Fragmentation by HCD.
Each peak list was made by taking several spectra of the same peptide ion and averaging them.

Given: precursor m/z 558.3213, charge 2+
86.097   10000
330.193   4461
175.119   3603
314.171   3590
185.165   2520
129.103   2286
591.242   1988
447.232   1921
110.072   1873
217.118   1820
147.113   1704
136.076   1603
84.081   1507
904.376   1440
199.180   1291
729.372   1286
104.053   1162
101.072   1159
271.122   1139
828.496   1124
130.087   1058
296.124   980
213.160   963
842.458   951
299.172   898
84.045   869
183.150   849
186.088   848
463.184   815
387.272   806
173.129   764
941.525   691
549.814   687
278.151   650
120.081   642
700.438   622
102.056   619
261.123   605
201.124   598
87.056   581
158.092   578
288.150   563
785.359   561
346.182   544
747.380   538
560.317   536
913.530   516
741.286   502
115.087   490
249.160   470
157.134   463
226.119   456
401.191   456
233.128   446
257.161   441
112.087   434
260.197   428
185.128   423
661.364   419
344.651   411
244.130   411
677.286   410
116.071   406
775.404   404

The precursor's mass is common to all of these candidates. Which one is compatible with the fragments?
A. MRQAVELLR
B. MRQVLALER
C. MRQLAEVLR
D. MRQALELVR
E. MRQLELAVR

Answer: D (MRQALELVR). b and y ion matches: 6 for A, 5 for B, 7 for C, 9 for D and 6 for E.

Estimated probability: 0.99
Ions assigned: 86.097 is immonium L/I | 175.119 is y1 | 314.171 is internal ALE | 729.372 is b6 | 104.053 is immonium M | 101.072 is immonium Q | 271.122 is b2-NH3 | 828.496 is y7 | 842.458 is b7 | 84.045 is immonium E-H2O | 387.272 is y3 | 941.525 is b8 | 549.814 is precursor-NH3^2 | 700.438 is y6 | 102.056 is immonium E | 158.092 is y1-NH3 | 288.150 is b2 | 913.530 is a8 | 257.161 is y2-NH3 | 112.087 is immonium R-NH3 | 244.130 is b4^2